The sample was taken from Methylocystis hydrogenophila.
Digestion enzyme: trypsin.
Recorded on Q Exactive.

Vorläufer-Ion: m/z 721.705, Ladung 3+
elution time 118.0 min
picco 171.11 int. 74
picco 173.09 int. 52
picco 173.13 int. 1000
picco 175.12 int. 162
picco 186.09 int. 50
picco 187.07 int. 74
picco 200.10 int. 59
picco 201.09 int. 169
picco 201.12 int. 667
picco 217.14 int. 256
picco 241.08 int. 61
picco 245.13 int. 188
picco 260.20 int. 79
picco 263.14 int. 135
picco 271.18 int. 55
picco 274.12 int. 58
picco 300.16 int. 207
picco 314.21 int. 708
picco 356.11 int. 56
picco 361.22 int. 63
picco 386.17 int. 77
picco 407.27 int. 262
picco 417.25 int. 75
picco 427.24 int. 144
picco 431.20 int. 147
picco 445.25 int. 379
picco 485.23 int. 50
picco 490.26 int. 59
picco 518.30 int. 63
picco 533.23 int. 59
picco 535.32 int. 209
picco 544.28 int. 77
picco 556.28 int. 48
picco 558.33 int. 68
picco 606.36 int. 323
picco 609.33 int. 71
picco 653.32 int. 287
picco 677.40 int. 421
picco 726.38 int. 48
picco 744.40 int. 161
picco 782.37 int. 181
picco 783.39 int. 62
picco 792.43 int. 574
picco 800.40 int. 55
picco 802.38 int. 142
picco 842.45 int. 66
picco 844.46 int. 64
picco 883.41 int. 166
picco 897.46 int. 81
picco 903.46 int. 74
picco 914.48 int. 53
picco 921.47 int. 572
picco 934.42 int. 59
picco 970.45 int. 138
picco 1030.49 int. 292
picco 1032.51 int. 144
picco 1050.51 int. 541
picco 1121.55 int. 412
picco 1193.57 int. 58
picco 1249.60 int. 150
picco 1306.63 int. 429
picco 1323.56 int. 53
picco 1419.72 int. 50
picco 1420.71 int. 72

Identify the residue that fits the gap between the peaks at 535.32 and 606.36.
Here the gap is 71.04, a match for alanine (A) with its residue mass of 71.04.

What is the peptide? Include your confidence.
SIIMIGEIGGAAEEDAAQFLK 0.99

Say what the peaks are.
[(171.11, "IG internal"), (173.09, "AE-CO internal"), (173.13, "a2"), (186.09, "GGA internal"), (187.07, "GE internal"), (200.10, "AQ internal"), (201.09, "AE internal"), (201.12, "b2"), (217.14, "IM-CO internal"), (245.13, "IM internal"), (260.20, "y2"), (300.16, "IGE internal"), (314.21, "b3"), (386.17, "DAAQ internal"), (407.27, "y3"), (417.25, "a4"), (427.24, "b4-H2O"), (431.20, "MIGE internal"), (445.25, "b4"), (518.30, "y4-NH3"), (535.32, "y4"), (558.33, "b5"), (606.36, "y5"), (677.40, "y6"), (726.38, "b7-H2O"), (744.40, "b7"), (792.43, "y7"), (903.46, "y8-H2O"), (921.47, "y8"), (1032.51, "y9-H2O"), (1050.51, "y9"), (1121.55, "y10"), (1249.60, "y12"), (1306.63, "y13"), (1419.72, "y14")]

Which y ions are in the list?
y2, y3, y4, y5, y6, y7, y8, y9, y10, y12, y13 and y14.

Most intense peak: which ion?
The ion a2 gives the peak at m/z 173.13; it corresponds to the first 2 residues (SI), charge 1+, minus CO.

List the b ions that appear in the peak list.
b2, b3, b4, b5 and b7.